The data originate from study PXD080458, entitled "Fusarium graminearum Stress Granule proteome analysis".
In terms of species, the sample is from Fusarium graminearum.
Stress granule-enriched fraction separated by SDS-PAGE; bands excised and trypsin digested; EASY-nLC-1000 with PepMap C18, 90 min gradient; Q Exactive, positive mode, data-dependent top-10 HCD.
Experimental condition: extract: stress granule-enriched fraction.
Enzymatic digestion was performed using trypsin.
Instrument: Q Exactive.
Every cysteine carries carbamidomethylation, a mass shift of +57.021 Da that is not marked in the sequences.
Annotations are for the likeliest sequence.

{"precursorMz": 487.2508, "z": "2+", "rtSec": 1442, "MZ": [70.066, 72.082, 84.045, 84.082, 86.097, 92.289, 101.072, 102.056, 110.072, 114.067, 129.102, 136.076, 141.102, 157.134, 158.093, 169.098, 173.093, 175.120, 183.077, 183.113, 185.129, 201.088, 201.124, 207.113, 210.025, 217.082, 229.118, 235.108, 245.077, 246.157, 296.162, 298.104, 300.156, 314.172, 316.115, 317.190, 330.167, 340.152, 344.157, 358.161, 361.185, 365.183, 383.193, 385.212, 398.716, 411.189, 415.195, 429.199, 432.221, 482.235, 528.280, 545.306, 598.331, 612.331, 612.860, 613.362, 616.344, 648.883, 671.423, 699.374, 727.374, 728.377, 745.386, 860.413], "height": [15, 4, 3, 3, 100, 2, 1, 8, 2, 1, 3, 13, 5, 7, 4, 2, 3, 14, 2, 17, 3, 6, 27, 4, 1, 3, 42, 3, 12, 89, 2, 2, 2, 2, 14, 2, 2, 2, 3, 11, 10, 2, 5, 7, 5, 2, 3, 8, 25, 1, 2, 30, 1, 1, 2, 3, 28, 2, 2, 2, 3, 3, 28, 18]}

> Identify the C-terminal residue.
Arginine, R.

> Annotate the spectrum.
175.120 is y1; 246.157 is y2; 361.185 is y3; 432.221 is y4; 545.306 is y5; 616.344 is y6; 745.386 is y7; 860.413 is y8; 229.118 is b2; 358.161 is b3; 429.199 is b4; 158.093 is y1-NH3; 344.157 is y3-NH3; 415.195 is y4-NH3; 528.280 is y5-NH3; 598.331 is y6-H2O; 727.374 is y7-H2O; 340.152 is b3-H2O; 411.189 is b4-H2O; 201.124 is a2; 330.167 is a3; 157.134 is int(AI-CO); 173.093 is int(EA-CO); 183.077 is int(EA-H2O); 185.129 is int(AI); 201.088 is int(EA); 217.082 is int(DE-CO); 245.077 is int(DE); 296.162 is int(EAI-H2O); 298.104 is int(DEA-H2O); 300.156 is int(IAD); 314.172 is int(EAI); 316.115 is int(DEA); 385.212 is int(EAIA); 84.045 is immonium E-H2O; 86.097 is immonium L/I; 102.056 is immonium E

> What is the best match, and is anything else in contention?
LDEAIADAR
Reliability: confident
Alternative assignments: n/a

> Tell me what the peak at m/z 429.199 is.
The signal at m/z 429.199 is annotated b4: the first 4 residues (LDEA), charge 1+.

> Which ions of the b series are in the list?
b2, b3 and b4.

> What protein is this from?
J domain-containing protein (FUG_LOCUS350227, A0A2H3FH88, Gibberella zeae), residues 99 to 107.